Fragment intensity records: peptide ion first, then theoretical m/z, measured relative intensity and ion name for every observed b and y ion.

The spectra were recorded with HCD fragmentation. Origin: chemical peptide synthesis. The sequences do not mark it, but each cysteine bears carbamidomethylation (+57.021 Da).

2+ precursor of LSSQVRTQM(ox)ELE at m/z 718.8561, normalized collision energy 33
1176.568 ... 100 = b10
201.123 ... 81 = b2
261.145 ... 79 = y2
148.060 ... 78 = y1
900.490 ... 65 = b8
588.788 ... 49 = b10 2+
524.266 ... 48 = b9 2+
671.383 ... 47 = b6
922.430 ... 45 = y7
1047.525 ... 33 = b9
1021.498 ... 33 = y8
1236.589 ... 32 = y10
1323.621 ... 24 = y11
1149.557 ... 22 = y9
416.214 ... 21 = b4
772.431 ... 20 = b7
515.282 ... 20 = b5
450.749 ... 19 = b8 2+
537.222 ... 11 = y4
1289.652 ... 8 = b11
575.282 ... 7 = y9 2+

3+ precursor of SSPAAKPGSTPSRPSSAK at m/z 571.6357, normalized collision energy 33
586.307 ... 100 = y12 2+
769.918 ... 87 = y16 2+
1171.607 ... 34 = y12
721.392 ... 32 = y15 2+
685.873 ... 28 = y14 2+
175.071 ... 27 = b2
650.354 ... 23 = y13 2+
829.453 ... 22 = y8
415.230 ... 13 = y8 2+
147.113 ... 8 = y1
343.161 ... 7 = b4
1074.554 ... 4 = y11
783.897 ... 4 = b17 2+
489.267 ... 4 = y5
465.754 ... 3 = y9 2+
414.198 ... 3 = b5
732.400 ... 3 = y7
537.781 ... 3 = y11 2+
930.500 ... 2 = y9
218.150 ... 2 = y2
1017.532 ... 2 = y10
509.270 ... 2 = y10 2+
272.124 ... 2 = b3
661.347 ... 2 = b14 2+
813.434 ... 1 = y17 2+
542.293 ... 1 = b6

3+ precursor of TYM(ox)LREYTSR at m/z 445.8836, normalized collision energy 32
536.266 ... 100 = y8 2+
462.749 ... 52 = y7 2+
617.798 ... 52 = y9 2+
175.119 ... 15 = y1
655.305 ... 14 = y5
406.206 ... 11 = y6 2+
363.199 ... 10 = y3
526.262 ... 9 = y4
265.118 ... 6 = b2
262.151 ... 4 = y2
810.381 ... 1 = b6
412.154 ... 1 = b3

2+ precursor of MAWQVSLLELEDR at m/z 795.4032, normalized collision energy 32
974.515 ... 100 = y8
1073.584 ... 71 = y9
1201.642 ... 33 = y10
774.399 ... 27 = y6
887.483 ... 17 = y7
175.119 ... 16 = y1
661.315 ... 15 = y5
532.273 ... 15 = y4
389.164 ... 14 = b3
517.223 ... 12 = b4
290.146 ... 9 = y2
1387.722 ... 7 = y11
203.085 ... 6 = b2
419.188 ... 5 = y3
616.291 ... 5 = b5
1458.759 ... 2 = y12

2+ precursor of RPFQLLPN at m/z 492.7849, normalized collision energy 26
755.456 ... 100 = b6
230.114 ... 96 = y2
642.372 ... 18 = b5
529.288 ... 5 = b4
321.690 ... 4 = b5 2+
378.232 ... 4 = b6 2+
343.198 ... 3 = y3
133.061 ... 1 = y1
254.161 ... 1 = b2

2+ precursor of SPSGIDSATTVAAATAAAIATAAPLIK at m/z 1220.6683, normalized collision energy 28
1424.847 ... 100 = y16
470.334 ... 69 = y4
1353.810 ... 55 = y15
1282.773 ... 52 = y14
1211.736 ... 44 = y13
1039.651 ... 36 = y11
784.493 ... 35 = y8
1016.490 ... 26 = b11
1110.688 ... 26 = y12
1087.527 ... 23 = b12
541.371 ... 22 = y5
968.614 ... 21 = y10
1523.916 ... 20 = y17
816.373 ... 19 = b9
1726.011 ... 18 = y19
715.326 ... 18 = b8
1158.564 ... 18 = b13
1624.963 ... 17 = y18
713.456 ... 17 = y7
897.577 ... 16 = y9
917.421 ... 15 = b10
612.408 ... 13 = y6
1229.601 ... 10 = b14
1472.723 ... 8 = b17
1797.048 ... 6 = y20